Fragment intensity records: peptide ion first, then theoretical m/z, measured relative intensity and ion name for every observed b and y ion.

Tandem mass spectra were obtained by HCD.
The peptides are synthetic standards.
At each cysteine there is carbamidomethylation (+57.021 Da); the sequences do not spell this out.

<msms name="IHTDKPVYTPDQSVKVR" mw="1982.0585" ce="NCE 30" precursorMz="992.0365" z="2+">
<mz>175.119 251.150 274.187 352.198 402.282 467.225 588.383 595.320 692.373 694.880 716.441 758.928 791.441 816.441 866.965 928.521 935.495 954.504 1029.569 1055.552 1192.632 1267.632 1291.700 1388.753 1516.848 1631.875 1732.923</mz>
<y>6 50 2 22 3 25 2 33 2 8 23 13 9 4 26 24 21 8 16 7 18 7 6 100 11 5 7</y>
<ion>"y1" "b2" "y2" "b3" "y3" "b4" "y5" "b5" "b6" "y12(2+)" "y6" "y13(2+)" "b7" "y14(2+)" "y15(2+)" "y8" "y16(2+)" "b8" "y9" "b9" "y10" "b11" "y11" "y12" "y13" "y14" "y15"</ion>
</msms>

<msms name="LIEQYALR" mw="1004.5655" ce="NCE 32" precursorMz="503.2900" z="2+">
<mz>175.119 227.175 288.203 356.218 359.240 522.303 650.362 779.405 892.489</mz>
<y>11 19 6 2 11 21 27 100 12</y>
<ion>"y1" "b2" "y2" "b3" "y3" "y4" "y5" "y6" "y7"</ion>
</msms>

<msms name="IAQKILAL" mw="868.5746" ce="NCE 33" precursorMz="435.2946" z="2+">
<mz>132.102 185.128 203.139 313.187 441.282 554.366 557.402 667.450 685.461 756.498</mz>
<y>70 59 38 21 65 100 33 36 16 24</y>
<ion>"y1" "b2" "y2" "b3" "b4" "b5" "y5" "b6" "y6" "y7"</ion>
</msms>

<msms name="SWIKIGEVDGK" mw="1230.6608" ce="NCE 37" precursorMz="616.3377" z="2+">
<mz>147.113 204.134 274.119 319.161 387.203 418.230 423.240 479.782 515.298 547.272 604.294 628.382 717.378 845.473 958.557 1028.541</mz>
<y>12 42 100 22 9 12 5 1 2 5 32 7 36 29 15 2</y>
<ion>"y1" "y2" "b2" "y3" "b3" "y4" "y8(2+)" "y9(2+)" "b4" "y5" "y6" "b5" "y7" "y8" "y9" "b9"</ion>
</msms>

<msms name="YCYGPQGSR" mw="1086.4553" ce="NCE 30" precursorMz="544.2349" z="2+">
<mz>175.119 272.646 301.156 319.172 324.101 382.688 447.231 462.703 487.165 544.284 601.305 764.369 924.399</mz>
<y>2 4 2 8 38 3 1 8 2 22 57 100 14</y>
<ion>"y1" "y5(2+)" "y6(2+)" "y3" "b2" "y7(2+)" "y4" "y8(2+)" "b3" "y5" "y6" "y7" "y8"</ion>
</msms>

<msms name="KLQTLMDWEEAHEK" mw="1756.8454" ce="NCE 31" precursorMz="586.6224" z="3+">
<mz>147.113 242.186 242.629 276.155 307.151 370.245 371.672 413.214 464.712 471.293 484.251 508.765 522.225 584.377 587.745 613.294 644.287 694.811 715.417 741.856 742.337 758.840 806.377 815.383 830.444 928.416 1016.523 1043.443 1145.566 1174.483 1287.567 1345.646 1388.615</mz>
<y>14 8 2 13 2 12 2 28 25 20 36 3 12 57 10 82 3 5 19 5 92 3 10 6 100 36 24 43 6 15 4 4 4</y>
<ion>"y1" "b2" "y4(2+)" "y2" "y5(2+)" "b3" "y6(2+)" "y3" "y7(2+)" "b4" "y4" "b8(2+)" "y8(2+)" "b5" "y9(2+)" "y5" "y10(2+)" "y11(2+)" "b6" "b12(2+)" "y6" "y12(2+)" "b13(2+)" "y13(2+)" "b7" "y7" "b8" "y8" "b9" "y9" "y10" "b11" "y11"</ion>
</msms>

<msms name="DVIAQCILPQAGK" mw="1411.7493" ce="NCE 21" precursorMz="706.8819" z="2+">
<mz>147.113 204.134 215.103 275.171 328.187 399.224 403.230 500.283 507.774 527.282 543.292 599.834 613.367 687.313 726.451 800.397 886.482 913.481 1014.540 1085.577 1138.593 1198.661 1209.630</mz>
<y>2 14 20 9 33 21 2 100 11 11 16 34 28 11 16 17 40 42 30 40 3 5 8</y>
<ion>"y1" "y2" "b2" "y3" "b3" "b4" "y4" "y5" "y9(2+)" "b5" "y10(2+)" "y11(2+)" "y6" "b6" "y7" "b7" "y8" "b8" "y9" "y10" "b10" "y11" "b11"</ion>
</msms>

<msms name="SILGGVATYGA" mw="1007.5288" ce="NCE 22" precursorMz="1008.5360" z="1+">
<mz>482.225 527.319 581.293 598.356 695.336 699.404 808.420 862.467 919.488</mz>
<y>27 45 14 52 41 72 50 100 59</y>
<ion>"y5" "b6" "y6" "b7" "y8" "b8" "y9" "b9" "b10"</ion>
</msms>

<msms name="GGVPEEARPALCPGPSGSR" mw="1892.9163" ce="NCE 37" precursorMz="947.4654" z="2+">
<mz>175.119 214.119 311.171 503.257 619.303 627.822 640.294 657.331 663.341 727.862 796.395 817.362 840.910 890.444 930.446 1001.483 1077.569 1098.536 1237.599 1391.674</mz>
<y>25 5 10 5 5 5 20 35 45 25 20 20 25 5 10 5 5 100 25 10</y>
<ion>"y1" "b3" "b4" "y5" "b12(2+)" "y12(2+)" "b7" "y7" "y13(2+)" "y14(2+)" "b8" "y8" "y16(2+)" "y17(2+)" "y9" "y10" "b11" "y11" "b12" "b14"</ion>
</msms>

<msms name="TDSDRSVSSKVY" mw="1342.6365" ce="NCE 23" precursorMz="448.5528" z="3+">
<mz>182.081 217.082 281.150 292.158 331.641 381.175 463.259 496.277 520.772 532.254 564.288 581.789 583.309 621.802 662.274</mz>
<y>6 30 4 2 2 4 2 2 6 2 100 4 13 39 2</y>
<ion>"y1" "b2" "y2" "y5(2+)" "b6(2+)" "b7(2+)" "y8(2+)" "y4" "y9(2+)" "b10(2+)" "y10(2+)" "b11(2+)" "y5" "y11(2+)" "b6"</ion>
</msms>

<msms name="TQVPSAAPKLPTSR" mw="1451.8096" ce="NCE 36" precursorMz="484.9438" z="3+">
<mz>175.119 230.114 230.629 262.151 329.182 351.219 363.199 399.745 426.235 435.264 460.251 470.782 514.298 562.825 573.336 612.359 701.430 798.483 869.520 940.557 1027.589 1124.642</mz>
<y>5 80 3 1 5 1 2 17 2 5 42 6 12 47 19 7 11 100 16 10 17 4</y>
<ion>"y1" "b2" "y4(2+)" "y2" "b3" "y6(2+)" "y3" "y7(2+)" "b4" "y8(2+)" "y4" "y9(2+)" "y10(2+)" "y11(2+)" "y5" "y12(2+)" "y6" "y7" "y8" "y9" "y10" "y11"</ion>
</msms>

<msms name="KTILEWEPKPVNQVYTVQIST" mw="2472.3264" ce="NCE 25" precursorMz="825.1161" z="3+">
<mz>120.066 207.098 320.182 448.240 456.318 585.361 771.440 782.430 811.420 831.964 900.483 913.496 964.020 1013.554 1077.583 1125.630 1134.125</mz>
<y>15 38 6 6 6 9 11 15 6 28 23 26 26 36 100 9 36</y>
<ion>"y1" "y2" "y3" "y4" "b4" "b5" "b6" "b13(2+)" "y7" "b14(2+)" "b7" "b15(2+)" "b16(2+)" "b17(2+)" "b18(2+)" "b9" "b19(2+)"</ion>
</msms>

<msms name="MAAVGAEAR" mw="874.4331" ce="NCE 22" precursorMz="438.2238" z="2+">
<mz>175.119 203.085 246.156 274.122 301.666 337.185 372.704 373.190 375.199 430.212 446.236 503.257 602.326 673.363 744.400</mz>
<y>4 40 3 49 3 6 3 15 3 3 9 100 38 62 23</y>
<ion>"y1" "b2" "y2" "b3" "y6(2+)" "y7(2+)" "y8(2+)" "b4" "y3" "b5" "y4" "y5" "y6" "y7" "y8"</ion>
</msms>